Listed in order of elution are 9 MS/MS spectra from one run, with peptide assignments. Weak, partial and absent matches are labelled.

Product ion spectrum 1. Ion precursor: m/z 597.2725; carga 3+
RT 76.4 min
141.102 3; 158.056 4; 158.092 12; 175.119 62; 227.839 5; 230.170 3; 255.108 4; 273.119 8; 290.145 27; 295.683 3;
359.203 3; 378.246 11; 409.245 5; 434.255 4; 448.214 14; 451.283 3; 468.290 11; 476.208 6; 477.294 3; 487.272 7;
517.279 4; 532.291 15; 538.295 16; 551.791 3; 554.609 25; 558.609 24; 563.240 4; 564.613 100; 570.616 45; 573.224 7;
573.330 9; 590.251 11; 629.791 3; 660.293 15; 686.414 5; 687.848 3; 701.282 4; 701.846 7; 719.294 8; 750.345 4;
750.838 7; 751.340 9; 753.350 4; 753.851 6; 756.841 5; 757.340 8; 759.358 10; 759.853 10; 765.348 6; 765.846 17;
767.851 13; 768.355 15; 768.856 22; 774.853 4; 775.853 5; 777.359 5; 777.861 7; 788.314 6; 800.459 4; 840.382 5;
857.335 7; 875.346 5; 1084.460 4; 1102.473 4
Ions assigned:
mz,ion
564.613,parent-H3PO4^3+
175.119,y1
290.145,y2
158.092,y1-NH3
590.251,y5
759.853,b11-H3PO4^2+ isotope
759.358,b11-H3PO4^2+
751.340,b10^2+ isotope
573.330,b2-NH3
719.294,y6
273.119,y2-NH3
750.838,b10^2+
487.272,b6-H3PO4^2+
701.846,b10-H3PO4^2+
573.224,y5-NH3
788.314,y7-H3PO4
476.208,y4
686.414,b3-NH3
875.346,y8-H3PO4
409.245,b4^2+
800.459,b4-NH3
434.255,b1
701.282,y6-H2O
1102.473,y10-H3PO4
295.683,b2^2+
551.791,b7-H3PO4^2+
629.791,y11-H3PO4^2+
Sequence: [TMTpro]-ERLNSS[Phospho]ENGEDR - highly likely / [TMTpro]-ERLNS[Phospho]SENGEDR - less likely

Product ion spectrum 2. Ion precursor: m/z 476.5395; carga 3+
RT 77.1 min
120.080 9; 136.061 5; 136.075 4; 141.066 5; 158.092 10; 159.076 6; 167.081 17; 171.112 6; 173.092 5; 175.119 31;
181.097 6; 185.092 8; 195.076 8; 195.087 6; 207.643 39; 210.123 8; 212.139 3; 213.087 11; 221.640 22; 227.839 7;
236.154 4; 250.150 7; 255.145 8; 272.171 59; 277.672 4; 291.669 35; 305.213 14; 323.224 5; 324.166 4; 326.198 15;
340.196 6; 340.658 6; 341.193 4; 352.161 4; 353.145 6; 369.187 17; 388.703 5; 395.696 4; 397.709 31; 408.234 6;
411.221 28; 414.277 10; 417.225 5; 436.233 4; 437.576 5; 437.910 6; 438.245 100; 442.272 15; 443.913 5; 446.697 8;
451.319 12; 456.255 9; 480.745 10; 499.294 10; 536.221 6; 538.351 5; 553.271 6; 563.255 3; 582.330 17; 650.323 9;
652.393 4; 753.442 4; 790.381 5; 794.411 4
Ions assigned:
mz,ion
438.245,y4-H3PO4
272.171,y2
291.669,b3-H3PO4^2+
175.119,y1
397.709,b5-H3PO4^2+
221.640,b1^2+
582.330,b3-H3PO4
442.272,b1
305.213,tag ion
213.087,internal PD
158.092,y1-NH3
414.277,a1
499.294,b2
650.323,y6-H3PO4
255.145,y2-NH3
446.697,b5^2+
185.092,internal PD-CO
250.150,b2^2+
553.271,y5-H3PO4
340.658,b3^2+
536.221,y4
340.196,b4-H3PO4^2+
794.411,b5-H3PO4
341.193,y3-H3PO4
Sequence: [TMTpro]-HGT[Phospho]PDPS[Phospho]PR - almost certain

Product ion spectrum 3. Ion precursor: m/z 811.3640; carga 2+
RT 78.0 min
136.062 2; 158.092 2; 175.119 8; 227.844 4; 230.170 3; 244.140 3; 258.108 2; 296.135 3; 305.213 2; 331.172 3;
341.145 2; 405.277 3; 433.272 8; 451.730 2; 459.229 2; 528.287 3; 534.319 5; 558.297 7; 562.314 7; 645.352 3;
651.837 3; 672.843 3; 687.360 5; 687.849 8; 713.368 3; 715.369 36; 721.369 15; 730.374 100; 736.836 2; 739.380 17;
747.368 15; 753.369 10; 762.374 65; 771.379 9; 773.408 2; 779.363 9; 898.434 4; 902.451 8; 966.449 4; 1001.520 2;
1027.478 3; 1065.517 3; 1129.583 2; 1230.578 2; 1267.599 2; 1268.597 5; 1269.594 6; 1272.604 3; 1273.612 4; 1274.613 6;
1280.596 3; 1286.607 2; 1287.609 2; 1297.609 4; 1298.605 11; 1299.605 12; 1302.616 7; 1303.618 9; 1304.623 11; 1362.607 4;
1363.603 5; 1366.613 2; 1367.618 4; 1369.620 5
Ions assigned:
mz,ion
762.374,parent-H3PO4^2+
779.363,parent-CH4SO^2+
433.272,b1
902.451,b5-CH4SO
175.119,y1
562.314,b2
558.297,y5-H3PO4
534.319,a2
966.449,b5
331.172,y3-H3PO4
1065.517,b6
244.140,y2-H3PO4
645.352,b3-CH4SO
1280.596,b8
405.277,a1
773.408,b4-CH4SO
1001.520,b6-CH4SO
459.229,y4-H3PO4
305.213,tag ion
1129.583,b7-CH4SO
158.092,y1-NH3
Sequence: [TMTpro]-QEM[Oxidation]QEVQSS[Phospho]R - highly likely / [TMTpro]-QEM[Oxidation]QEVQS[Phospho]SR - less likely

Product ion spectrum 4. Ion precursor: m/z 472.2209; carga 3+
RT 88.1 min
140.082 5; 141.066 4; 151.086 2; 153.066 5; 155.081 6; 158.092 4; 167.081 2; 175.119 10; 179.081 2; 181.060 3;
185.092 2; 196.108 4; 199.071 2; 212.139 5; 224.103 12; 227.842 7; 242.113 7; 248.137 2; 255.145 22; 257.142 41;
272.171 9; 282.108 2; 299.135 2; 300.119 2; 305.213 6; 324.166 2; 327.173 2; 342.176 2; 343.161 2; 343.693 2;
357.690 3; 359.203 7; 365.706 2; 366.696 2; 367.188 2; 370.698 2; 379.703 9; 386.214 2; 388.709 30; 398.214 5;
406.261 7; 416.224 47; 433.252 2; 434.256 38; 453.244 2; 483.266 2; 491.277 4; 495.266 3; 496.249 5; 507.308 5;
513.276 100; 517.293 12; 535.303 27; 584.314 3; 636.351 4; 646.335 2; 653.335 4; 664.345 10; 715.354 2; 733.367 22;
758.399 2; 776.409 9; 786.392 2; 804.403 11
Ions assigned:
mz,ion
513.276,y5
416.224,y4
257.142,y5^2+
434.256,b1
535.303,b2
255.145,y2-NH3
733.367,b4-H3PO4
224.103,internal PGS-H2O
517.293,b2-H2O
804.403,b5-H3PO4
664.345,b3
175.119,y1
272.171,y2
242.113,internal PGS
406.261,a1
359.203,y3
155.081,internal PG
305.213,tag ion
496.249,y5-NH3
398.214,y4-H2O
507.308,a2
158.092,y1-NH3
653.335,y7-H3PO4
636.351,a3
495.266,y5-H2O
584.314,y6
185.092,internal SP
342.176,y3-NH3
248.137,y5-H2O^2+
646.335,b3-H2O
167.081,internal SP-H2O
327.173,y7-H3PO4^2+
Sequence: [TMTpro]-ETES[Phospho]APGSPR - almost certain

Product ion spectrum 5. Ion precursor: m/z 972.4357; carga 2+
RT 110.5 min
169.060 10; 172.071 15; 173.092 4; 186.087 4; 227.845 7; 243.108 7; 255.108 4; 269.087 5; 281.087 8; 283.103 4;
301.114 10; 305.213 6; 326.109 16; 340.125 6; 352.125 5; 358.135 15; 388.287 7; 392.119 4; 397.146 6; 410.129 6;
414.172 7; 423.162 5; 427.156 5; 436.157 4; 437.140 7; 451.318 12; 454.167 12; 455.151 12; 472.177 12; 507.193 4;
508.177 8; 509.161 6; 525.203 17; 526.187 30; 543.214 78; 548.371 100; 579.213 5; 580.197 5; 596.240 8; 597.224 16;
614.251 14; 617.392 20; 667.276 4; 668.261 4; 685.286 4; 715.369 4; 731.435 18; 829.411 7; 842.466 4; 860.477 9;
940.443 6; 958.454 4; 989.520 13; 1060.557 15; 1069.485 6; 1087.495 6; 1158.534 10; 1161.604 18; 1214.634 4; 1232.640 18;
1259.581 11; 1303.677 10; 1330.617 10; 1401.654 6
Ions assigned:
mz,ion
548.371,y2
543.214,b6
526.187,b6-NH3
617.392,y3-H3PO4
1232.640,y9-H3PO4
1161.604,y8-H3PO4
731.435,y4-H3PO4
525.203,b6-H2O
597.224,b7-NH3
172.071,internal GN
358.135,b4
1060.557,y7-H3PO4
614.251,b7
989.520,y6-H3PO4
451.318,y1
454.167,b5-H2O
455.151,b5-NH3
472.177,b5
1259.581,y8
1303.677,y10-H3PO4
169.060,b2-H2O
1158.534,y7
1330.617,y9
301.114,b3
860.477,y5-H3PO4
596.240,b7-H2O
243.108,internal GNA
829.411,y4
340.125,b4-H2O
1069.485,y6-H2O
940.443,y5-H2O
1087.495,y6
305.213,tag ion
1401.654,y10
668.261,b8-NH3
283.103,b3-H2O
173.092,internal AT
667.276,b8-H2O
186.087,internal NA
715.369,y3
685.286,b8
958.454,y5
Sequence: [Acetyl]-SGNGNAAATAEENS[Phospho]PK[TMTpro] - almost certain

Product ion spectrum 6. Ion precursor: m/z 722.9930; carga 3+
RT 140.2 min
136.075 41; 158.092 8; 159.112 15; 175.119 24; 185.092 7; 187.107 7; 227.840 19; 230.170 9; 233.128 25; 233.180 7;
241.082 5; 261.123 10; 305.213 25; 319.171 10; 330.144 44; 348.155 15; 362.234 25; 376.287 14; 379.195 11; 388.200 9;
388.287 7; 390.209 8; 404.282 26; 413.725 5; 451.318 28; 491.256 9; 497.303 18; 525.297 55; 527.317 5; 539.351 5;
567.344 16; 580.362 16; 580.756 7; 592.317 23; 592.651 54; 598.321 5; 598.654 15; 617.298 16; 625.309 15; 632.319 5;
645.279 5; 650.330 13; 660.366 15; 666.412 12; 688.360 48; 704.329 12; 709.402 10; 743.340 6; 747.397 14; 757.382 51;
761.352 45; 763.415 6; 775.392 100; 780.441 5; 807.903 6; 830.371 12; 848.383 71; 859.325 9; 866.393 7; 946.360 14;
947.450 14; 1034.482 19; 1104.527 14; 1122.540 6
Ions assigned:
mz,ion
775.392,b4
848.383,y10-H3PO4
525.297,b2
757.382,b4-H2O
688.360,b3
761.352,y9-H3PO4
330.144,internal YSP-H2O
136.075,imm(Y)
233.128,internal PY-CO
305.213,tag ion
362.234,b1
175.119,y1
1034.482,y12-H3PO4
497.303,a2
617.298,y7-H3PO4
660.366,a3
348.155,internal YSP
159.112,internal SV-CO
946.360,y10
1104.527,b7-H2O
947.450,y11-H3PO4
747.397,a4
704.329,y8-H3PO4
319.171,y3
261.123,internal PY
491.256,y5
859.325,y9
390.209,y4
158.092,y1-NH3
187.107,internal SV
185.092,internal SP
1122.540,b7
Sequence: [TMTpro]-GYYSPYSVSGSGS[Phospho]TAGSR - highly likely

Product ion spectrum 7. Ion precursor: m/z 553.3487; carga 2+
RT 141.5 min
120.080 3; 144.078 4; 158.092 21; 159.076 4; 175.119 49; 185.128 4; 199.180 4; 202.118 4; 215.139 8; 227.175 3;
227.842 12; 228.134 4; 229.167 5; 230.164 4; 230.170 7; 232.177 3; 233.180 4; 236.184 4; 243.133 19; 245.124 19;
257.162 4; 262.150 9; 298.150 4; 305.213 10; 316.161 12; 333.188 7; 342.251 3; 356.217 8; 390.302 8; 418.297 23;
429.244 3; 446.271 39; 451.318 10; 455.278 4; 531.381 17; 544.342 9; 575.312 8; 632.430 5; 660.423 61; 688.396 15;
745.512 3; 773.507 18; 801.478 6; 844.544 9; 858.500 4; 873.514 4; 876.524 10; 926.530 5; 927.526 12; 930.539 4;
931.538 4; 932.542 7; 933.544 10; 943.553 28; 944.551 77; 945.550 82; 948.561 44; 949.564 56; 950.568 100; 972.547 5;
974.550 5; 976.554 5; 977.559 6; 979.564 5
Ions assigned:
mz,ion
660.423,b3
175.119,y1
446.271,y4
418.297,b1
158.092,y1-NH3
245.124,y2-NH3
773.507,b4
531.381,b2
688.396,y6
316.161,y3-NH3
305.213,tag ion
544.342,parent-H2O^2+
844.544,b5
262.150,y2
390.302,a1
575.312,y5
356.217,internal LEL
333.188,y3
632.430,a3
429.244,y4-NH3
745.512,a4
Sequence: [TMTpro]-LLELASR - more likely than not / [TMTpro]-LIEIASR - less likely

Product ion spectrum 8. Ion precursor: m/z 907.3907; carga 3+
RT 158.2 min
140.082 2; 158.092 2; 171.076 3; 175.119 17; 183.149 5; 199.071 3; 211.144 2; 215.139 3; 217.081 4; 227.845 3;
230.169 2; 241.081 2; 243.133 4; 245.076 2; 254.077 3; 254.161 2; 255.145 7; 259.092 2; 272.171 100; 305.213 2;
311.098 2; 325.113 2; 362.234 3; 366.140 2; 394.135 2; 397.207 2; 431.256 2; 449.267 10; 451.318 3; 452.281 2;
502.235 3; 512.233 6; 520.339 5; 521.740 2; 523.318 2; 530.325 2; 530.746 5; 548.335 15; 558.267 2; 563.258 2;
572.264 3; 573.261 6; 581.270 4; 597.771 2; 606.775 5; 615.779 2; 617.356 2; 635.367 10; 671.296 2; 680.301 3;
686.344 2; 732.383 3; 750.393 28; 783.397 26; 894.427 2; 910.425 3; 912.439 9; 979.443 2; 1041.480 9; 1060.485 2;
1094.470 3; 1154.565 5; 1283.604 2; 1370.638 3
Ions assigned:
mz,ion
272.171,y2
750.393,b5
783.397,y7
175.119,y1
548.335,b3
449.267,b2
635.367,b4
1041.480,y9
912.439,y8
255.145,y2-NH3
573.261,y5
512.233,y9-H2O^2+
183.149,internal PL-CO
1154.565,y10
520.339,a3
243.133,internal EL
217.081,internal SE
362.234,b1
1094.470,b8-H3PO4
732.383,b5-H2O
1370.638,y12
215.139,internal EL-CO
199.071,internal SE-H2O
910.425,b6
245.076,internal ED
158.092,y1-NH3
617.356,b4-H2O
254.161,y2-H2O
259.092,internal EE
530.325,b3-H2O
241.081,internal EE-H2O
979.443,b7-H3PO4
305.213,tag ion
211.144,internal PL
686.344,y6
397.207,internal EPLG
431.256,b2-H2O
894.427,y8-H2O
1283.604,y11
Sequence: [TMTpro]-GSVSDC[Carbamidomethyl]S[Phospho]DGTSELEEPLGEDPR - highly likely / [TMTpro]-GSVSDC[Carbamidomethyl]SDGT[Phospho]SELEEPLGEDPR - less likely

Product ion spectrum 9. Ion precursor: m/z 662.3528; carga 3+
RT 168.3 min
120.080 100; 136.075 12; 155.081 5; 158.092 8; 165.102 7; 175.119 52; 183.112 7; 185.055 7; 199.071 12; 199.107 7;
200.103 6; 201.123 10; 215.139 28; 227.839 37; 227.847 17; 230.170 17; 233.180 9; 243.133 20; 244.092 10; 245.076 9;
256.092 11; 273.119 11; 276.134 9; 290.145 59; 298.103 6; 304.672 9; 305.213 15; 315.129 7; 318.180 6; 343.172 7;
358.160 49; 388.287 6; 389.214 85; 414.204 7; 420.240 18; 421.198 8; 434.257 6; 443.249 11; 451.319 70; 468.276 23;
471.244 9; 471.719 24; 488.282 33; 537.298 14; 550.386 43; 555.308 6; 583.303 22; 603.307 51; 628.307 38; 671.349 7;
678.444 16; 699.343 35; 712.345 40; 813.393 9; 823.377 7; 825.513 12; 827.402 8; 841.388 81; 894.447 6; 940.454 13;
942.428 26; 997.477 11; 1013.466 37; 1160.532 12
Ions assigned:
mz,ion
120.080,imm(F)
451.319,y1
550.386,y2
628.307,b2
1013.466,b6
699.343,b3
942.428,b5
468.276,b1
678.444,y3
305.213,tag ion
136.075,imm(Y)
825.513,y4
1160.532,b7
827.402,b4
671.349,a3
315.129,internal AQD
Sequence: [TMTpro]-YC[Carbamidomethyl]AQDAFFQVK[TMTpro] - almost certain

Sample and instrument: Derived from Homo sapiens. Experimental condition: method: TMTpro 18-plex, Orbitrap HCD MS2. Digestion of the proteins employed trypsin. Fragment ions were generated by HCD.